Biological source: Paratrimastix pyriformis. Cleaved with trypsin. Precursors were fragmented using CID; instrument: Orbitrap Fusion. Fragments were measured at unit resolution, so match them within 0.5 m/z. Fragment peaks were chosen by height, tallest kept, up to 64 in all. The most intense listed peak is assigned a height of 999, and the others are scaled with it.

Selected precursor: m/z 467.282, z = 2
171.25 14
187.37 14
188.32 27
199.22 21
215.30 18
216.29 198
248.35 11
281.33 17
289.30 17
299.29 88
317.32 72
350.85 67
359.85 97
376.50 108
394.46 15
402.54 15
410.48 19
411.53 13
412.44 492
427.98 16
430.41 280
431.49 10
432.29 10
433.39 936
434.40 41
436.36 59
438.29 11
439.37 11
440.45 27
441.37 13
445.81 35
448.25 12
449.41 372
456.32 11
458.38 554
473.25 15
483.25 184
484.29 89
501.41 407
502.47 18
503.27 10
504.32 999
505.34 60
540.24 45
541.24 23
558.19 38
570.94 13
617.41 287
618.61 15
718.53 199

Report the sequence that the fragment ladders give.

Precursor m/z 467.282 at 2+ works out to 932.549 Da neutral mass.

y series, reading in from the C-terminus, initial value water plus a proton (19.018):
y1 376.50: +357.48 = K(+229.16)
y2 433.39: +56.89 = G
y3 504.32: +70.93 = A
y4 617.41: +113.09 = L/I
y5 718.53: +101.12 = T
What remains between the final y ion and the whole peptide (MH+)? 215.03 = possibly N + T, or Q + S (order not shown)

The b series goes from the N-terminus, and its starting value is a proton (1.007):
b2 216.29: +215.28 = possibly N + T, or Q + S (order not shown)
b3 317.32: +101.03 = T
b4 430.41: +113.09 = L/I
b5 501.41: +71.00 = A
Last b ion to whole peptide (MH+, less water): 414.14 = possibly G + K(+229.16) (order not shown)

Combined: [gap 215.28]TLAGK[TMT6plex]. These steps give only the mass of each gap. Mass does not tell L from I, so L stands for either.

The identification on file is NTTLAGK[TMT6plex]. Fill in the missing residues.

NT weighs 215.091, for the gap of 215.28.
The whole peptide comes to 932.549 Da, against 932.549 measured.

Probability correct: 0.99
Peak identities: 504.32 = y3, 433.39 = y2, 458.38 = precursor-H2O++, 412.44 = b4-H2O, 501.41 = b5, 617.41 = y4, 430.41 = b4, 718.53 = y5, 216.29 = b2, 483.25 = b5-H2O, 376.50 = y1, 359.85 = y5++, 299.29 = b3-H2O, 317.32 = b3, 350.85 = y5-H2O++, 505.34 = y3 isotope, 540.24 = b6-H2O, 434.40 = y2 isotope, 188.32 = a2, 199.22 = b2-NH3, 502.47 = b5 isotope, 431.49 = b4 isotope